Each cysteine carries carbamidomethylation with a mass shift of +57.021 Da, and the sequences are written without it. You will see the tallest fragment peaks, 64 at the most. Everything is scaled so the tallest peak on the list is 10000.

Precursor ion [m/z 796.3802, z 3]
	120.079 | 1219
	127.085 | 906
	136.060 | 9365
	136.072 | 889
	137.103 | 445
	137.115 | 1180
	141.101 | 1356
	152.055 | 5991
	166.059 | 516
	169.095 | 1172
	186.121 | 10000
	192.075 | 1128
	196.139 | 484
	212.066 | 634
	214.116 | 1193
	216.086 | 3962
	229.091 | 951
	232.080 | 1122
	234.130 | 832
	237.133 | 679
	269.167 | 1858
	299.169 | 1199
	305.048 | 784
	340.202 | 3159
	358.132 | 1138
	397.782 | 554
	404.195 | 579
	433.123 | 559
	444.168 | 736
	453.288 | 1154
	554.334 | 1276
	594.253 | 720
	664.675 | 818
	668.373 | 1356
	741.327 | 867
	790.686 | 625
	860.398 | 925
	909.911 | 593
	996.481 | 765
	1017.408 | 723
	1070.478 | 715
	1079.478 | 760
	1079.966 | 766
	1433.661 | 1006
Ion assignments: -
Match: unknown
Observed mass: 2386.119 Da

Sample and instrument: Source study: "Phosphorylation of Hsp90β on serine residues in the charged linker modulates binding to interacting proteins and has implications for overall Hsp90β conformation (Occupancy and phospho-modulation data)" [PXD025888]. Sampled organism(s): Homo sapiens. The data come from Orbitrap Fusion.